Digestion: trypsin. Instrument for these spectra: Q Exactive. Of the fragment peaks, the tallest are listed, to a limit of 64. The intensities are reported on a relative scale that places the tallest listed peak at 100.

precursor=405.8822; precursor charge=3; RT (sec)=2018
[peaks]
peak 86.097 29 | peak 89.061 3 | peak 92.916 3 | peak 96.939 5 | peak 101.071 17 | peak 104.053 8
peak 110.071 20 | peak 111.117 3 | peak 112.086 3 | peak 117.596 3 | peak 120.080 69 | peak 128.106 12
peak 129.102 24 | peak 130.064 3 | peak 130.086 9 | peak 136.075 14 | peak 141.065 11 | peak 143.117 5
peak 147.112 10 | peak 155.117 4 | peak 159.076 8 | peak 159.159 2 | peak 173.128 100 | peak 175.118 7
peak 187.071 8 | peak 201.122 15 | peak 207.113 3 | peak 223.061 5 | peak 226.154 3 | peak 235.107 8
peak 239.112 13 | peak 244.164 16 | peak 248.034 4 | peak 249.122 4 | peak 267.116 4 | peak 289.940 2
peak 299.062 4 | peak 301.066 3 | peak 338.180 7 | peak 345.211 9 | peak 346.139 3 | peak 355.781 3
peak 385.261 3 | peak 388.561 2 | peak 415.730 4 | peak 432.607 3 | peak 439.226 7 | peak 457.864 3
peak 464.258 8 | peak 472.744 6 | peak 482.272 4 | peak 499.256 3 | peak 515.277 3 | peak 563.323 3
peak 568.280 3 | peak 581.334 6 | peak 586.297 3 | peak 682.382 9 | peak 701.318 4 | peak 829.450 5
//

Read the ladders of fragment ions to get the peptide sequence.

The precursor, m/z 405.8822 with charge state 3+, has neutral mass 1214.625 Da.

y series, C-terminal residue first, counted from water plus a proton (19.018):
y1 147.112: +128.094 = K
y2 244.164: +97.052 = P
y3 345.211: +101.047 = T
y4 482.272: +137.061 = H
y5 581.334: +99.062 = V
y6 682.382: +101.048 = T
y7 829.450: +147.068 = F
What remains between the final y ion and the whole peptide (MH+)? 386.18 = unidentified residues

So far the sequence reads {386.18}FTVHTPK, with masses in place of the unread parts.

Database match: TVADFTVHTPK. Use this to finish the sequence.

386.18 = TVAD (calculated 386.180)
Calculated mass 1214.630 Da; observed 1214.625 Da.

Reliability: 99%
Ions assigned: {"y(1)": 147.112, "y(2)": 244.164, "y(3)": 345.211, "y(4)": 482.272, "y(5)": 581.334, "y(6)": 682.382, "y(7)": 829.450, "y(8)^2": 472.744, "b(2)": 201.122, "y(1)-H2O": 129.102, "y(1)-NH3": 130.086, "y(2)-H2O": 226.154, "y(4)-H2O": 464.258, "y(5)-H2O": 563.323, "y(9)-H2O^2": 499.256, "a(2)": 173.128, "internal AD-CO": 159.076, "internal AD": 187.071, "internal HT": 239.112, "internal FT": 249.122, "internal TVH": 338.180, "internal TVHT": 439.226, "immonium H": 110.071, "immonium F": 120.080}